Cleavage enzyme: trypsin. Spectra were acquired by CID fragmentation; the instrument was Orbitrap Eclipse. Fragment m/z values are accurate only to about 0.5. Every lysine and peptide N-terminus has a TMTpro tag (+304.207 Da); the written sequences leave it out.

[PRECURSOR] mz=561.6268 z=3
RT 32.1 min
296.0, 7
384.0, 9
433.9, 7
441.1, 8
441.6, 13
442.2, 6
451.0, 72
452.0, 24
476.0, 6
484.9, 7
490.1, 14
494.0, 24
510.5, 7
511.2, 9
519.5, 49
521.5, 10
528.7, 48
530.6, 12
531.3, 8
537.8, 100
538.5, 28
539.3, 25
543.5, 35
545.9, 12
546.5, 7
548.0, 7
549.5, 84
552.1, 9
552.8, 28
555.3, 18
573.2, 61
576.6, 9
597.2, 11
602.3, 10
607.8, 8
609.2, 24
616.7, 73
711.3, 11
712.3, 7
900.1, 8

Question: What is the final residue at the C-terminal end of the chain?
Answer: K (lysine).

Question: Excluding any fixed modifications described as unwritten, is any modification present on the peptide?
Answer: Nope.

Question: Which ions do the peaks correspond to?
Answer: 537.8 = b7 2+ | 616.7 = b9 2+ | 451.0 = y1 | 573.2 = b8 2+ | 528.7 = b7-H2O 2+ | 543.5 = y8 2+ | 494.0 = b6 2+ | 609.2 = y3 | 452.0 = y1 iso1 | 597.2 = b2 | 607.8 = b9-H2O 2+ | 900.1 = b5

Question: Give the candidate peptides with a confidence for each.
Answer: EYSTDSSASK
How sure: high